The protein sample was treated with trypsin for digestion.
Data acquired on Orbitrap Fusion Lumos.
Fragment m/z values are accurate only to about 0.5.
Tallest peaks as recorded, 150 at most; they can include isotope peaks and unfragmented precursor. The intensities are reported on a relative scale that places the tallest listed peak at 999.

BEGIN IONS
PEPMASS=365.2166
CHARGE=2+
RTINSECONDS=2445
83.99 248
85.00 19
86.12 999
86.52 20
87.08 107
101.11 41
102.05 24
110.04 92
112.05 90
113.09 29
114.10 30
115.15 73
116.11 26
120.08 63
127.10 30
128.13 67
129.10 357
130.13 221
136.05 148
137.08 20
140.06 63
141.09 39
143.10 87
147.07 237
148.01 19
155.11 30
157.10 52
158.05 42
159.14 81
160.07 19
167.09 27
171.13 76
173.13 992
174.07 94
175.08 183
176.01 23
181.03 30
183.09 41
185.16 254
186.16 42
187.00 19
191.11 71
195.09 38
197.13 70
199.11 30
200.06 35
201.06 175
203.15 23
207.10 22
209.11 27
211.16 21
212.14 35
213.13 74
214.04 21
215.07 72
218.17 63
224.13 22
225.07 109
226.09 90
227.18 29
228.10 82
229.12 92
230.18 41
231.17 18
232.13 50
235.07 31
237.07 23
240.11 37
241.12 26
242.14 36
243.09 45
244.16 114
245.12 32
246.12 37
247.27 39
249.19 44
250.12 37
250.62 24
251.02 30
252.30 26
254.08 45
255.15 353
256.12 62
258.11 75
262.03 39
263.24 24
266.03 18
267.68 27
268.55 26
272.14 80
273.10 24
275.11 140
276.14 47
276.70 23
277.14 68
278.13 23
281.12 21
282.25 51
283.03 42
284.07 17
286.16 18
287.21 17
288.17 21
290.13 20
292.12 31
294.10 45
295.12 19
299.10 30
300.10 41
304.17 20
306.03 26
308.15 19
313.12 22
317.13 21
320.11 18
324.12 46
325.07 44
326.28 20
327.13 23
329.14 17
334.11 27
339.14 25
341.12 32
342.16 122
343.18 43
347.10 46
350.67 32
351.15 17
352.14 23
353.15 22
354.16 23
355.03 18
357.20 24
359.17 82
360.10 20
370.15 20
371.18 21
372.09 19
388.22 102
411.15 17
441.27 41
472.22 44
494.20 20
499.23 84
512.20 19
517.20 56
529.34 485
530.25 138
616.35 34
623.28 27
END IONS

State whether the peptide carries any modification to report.
Negative.

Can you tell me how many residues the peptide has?
Number of residues: 7.

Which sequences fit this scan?
1) SLGLSPR [confident, 98%]

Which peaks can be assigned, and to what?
[(175.08, "y_1+"), (272.14, "y_2+"), (359.17, "y_3+"), (529.34, "y_5+"), (201.06, "b_2+"), (258.11, "b_3+"), (371.18, "b_4+"), (255.15, "y_2-NH3+"), (342.16, "y_3-NH3+"), (173.13, "a_2+"), (86.12, "L/I immonium"), (360.10, "y_3+ isotope"), (530.25, "y_5+ isotope")]

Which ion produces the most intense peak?
What appears at m/z 86.12 is L/I immonium, namely the immonium ion of leucine or isoleucine.

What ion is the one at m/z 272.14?
It is y_2+ at m/z 272.14: the last 2 residues (PR), charge 1+.

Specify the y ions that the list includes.
y1, y2, y3 and y5.

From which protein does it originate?
High-affinity branched-chain amino acid transport system permease protein LivM (livM, P22729), residues 303 to 309.